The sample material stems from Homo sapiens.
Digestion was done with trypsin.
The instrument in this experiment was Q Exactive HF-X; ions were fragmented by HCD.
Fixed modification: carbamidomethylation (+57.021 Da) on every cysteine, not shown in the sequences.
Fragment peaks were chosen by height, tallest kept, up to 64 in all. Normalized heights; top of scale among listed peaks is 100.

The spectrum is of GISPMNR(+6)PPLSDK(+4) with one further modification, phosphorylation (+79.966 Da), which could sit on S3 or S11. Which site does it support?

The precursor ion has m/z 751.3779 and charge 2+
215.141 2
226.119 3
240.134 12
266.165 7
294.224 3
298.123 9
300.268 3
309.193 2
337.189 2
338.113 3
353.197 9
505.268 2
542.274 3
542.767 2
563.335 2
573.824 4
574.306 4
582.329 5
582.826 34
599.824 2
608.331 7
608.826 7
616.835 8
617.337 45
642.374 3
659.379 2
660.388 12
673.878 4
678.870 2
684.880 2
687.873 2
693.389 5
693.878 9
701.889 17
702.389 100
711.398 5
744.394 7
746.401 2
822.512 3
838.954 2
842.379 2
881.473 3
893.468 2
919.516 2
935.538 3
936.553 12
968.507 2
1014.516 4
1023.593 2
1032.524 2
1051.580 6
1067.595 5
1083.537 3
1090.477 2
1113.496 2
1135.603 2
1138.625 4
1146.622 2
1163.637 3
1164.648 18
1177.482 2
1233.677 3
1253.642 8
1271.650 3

The modified residue is S3: GIS(ph)PMNR(+6)PPLSDK(+4). Ion(s) y10²⁺ at 582.826, y6 at 660.388 and y10 at 1164.648: match for S3, no match for S11.

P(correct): 99%
Fragment ions:
| m/z | ion |
|---|---|
| 240.134 | b3-H3PO4 |
| 266.165 | y2 |
| 337.189 | b4-H3PO4 |
| 338.113 | b3 |
| 353.197 | y3 |
| 505.268 | int. PMNR(+6) |
| 563.335 | y5 |
| 573.824 | y10-H2O²⁺ |
| 582.826 | y10²⁺ |
| 617.337 | y11-H3PO4²⁺ |
| 642.374 | y6-H2O |
| 660.388 | y6 |
| 673.878 | y12-H3PO4²⁺ |
| 702.389 | precursor-H3PO4²⁺ |
| 744.394 | b7-H3PO4 |
| 822.512 | y7 |
| 842.379 | b7 |
| 919.516 | y8-NH3 |
| 936.553 | y8 |
| 1051.580 | b10-H3PO4 |
| 1067.595 | y9 |
| 1138.625 | b11-H3PO4 |
| 1164.648 | y10 |
| 1233.677 | y11-H3PO4 |
| 1253.642 | b12-H3PO4 |